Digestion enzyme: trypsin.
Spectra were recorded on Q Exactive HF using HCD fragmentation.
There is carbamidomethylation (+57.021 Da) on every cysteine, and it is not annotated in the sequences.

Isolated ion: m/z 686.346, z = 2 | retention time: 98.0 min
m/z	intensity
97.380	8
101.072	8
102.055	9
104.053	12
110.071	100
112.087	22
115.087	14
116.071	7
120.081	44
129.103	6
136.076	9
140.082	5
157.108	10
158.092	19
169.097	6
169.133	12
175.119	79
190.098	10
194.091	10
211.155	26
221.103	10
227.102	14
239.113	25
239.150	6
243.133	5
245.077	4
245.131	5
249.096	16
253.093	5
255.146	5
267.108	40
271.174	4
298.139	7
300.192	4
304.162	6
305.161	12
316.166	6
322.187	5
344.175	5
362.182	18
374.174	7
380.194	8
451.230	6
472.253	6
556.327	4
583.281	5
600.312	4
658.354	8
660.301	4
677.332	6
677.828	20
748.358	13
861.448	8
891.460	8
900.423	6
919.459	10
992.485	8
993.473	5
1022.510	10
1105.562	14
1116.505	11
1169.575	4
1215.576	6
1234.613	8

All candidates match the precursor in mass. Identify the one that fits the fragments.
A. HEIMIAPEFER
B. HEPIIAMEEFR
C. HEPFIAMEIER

A (HEIMIAPEFER).

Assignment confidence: 0.99
Fragment ions:
imm. E	102.055
imm. M	104.053
imm. H	110.071
imm. R-NH3	112.087
imm. F	120.081
y1-H2O	157.108
y1-NH3	158.092
internal AP	169.097
y1	175.119
internal PE	227.102
a2	239.113
internal EI	243.133
internal IM	245.131
b2-H2O	249.096
b2	267.108
internal APE	298.139
y2	304.162
b3-H2O	362.182
internal EIM	374.174
b3	380.194
y3	451.230
y5-NH3	660.301
y5	677.332
precursor-NH3++	677.828
y6	748.358
y7	861.448
y8	992.485
y9	1105.562
y10	1234.613